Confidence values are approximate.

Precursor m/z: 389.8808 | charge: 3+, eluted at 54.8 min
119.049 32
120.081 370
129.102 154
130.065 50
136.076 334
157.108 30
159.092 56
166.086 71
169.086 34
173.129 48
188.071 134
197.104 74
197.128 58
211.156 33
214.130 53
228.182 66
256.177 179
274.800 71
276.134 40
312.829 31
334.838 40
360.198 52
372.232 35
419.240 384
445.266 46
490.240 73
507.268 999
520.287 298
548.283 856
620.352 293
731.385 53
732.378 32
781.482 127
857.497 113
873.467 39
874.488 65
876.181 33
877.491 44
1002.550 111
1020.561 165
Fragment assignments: 166.086 is y1 +F | 507.268 is y4 +GRQ | 620.352 is y5 +I | 256.177 is b2 +RV | 419.240 is b3 +Y | 548.283 is b4 +E | 874.488 is b7 +IGR | 1002.550 is b8 +Q | 276.134 is y2-H2O | 490.240 is y4-NH3 | 731.385 is y6-H2O | 120.081 is b2-NH3 2+ | 228.182 is a2 | 520.287 is a4 | 214.130 is int. GR | 136.076 is immonium Y
Leading candidate: RVYEIGRQF 99%
Modifications: none
Formula: C53H82N16O14
Calculated mass: 1166.6196 Da
Precursor mass error: +0.8 ppm
Matched intensity: 74%
Bond coverage: 6 of 8
Protein: Lysine--tRNA ligase (KARS1, Q15046)
Protein's organism: Homo sapiens

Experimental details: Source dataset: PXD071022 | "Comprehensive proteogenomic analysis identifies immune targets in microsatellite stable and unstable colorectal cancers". The biological material was derived from Homo sapiens. The peptides under study were measured in the absence of a protease digestion step. Spectra were acquired on Orbitrap Ascend.